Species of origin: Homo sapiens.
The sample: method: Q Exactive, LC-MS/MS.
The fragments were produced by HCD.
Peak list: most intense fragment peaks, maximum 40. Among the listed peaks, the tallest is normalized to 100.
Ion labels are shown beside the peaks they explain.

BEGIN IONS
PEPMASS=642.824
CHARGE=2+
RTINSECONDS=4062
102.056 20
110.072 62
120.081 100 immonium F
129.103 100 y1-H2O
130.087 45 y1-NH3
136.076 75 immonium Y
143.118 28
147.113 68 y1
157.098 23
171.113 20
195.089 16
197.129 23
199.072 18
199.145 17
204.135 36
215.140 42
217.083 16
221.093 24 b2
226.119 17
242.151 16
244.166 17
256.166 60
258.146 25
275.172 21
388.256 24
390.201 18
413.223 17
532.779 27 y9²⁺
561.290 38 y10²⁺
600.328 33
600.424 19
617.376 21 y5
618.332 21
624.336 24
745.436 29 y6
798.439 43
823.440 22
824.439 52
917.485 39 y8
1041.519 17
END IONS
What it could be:
1. YGFGDQSNLRK (prob. 0.99)
Modifications: none
Calculated monoisotopic mass: 1283.6258 Da
Cleavages seen: 6 of 10
Protein match: Saccharopine dehydrogenase-like oxidoreductase (SCCPDH, Q8NBX0)
Position in protein: 202-212
Protein's organism: Homo sapiens
Observed mass: 1283.633 Da
Stretches of unproven order: G4-D5, S7-R10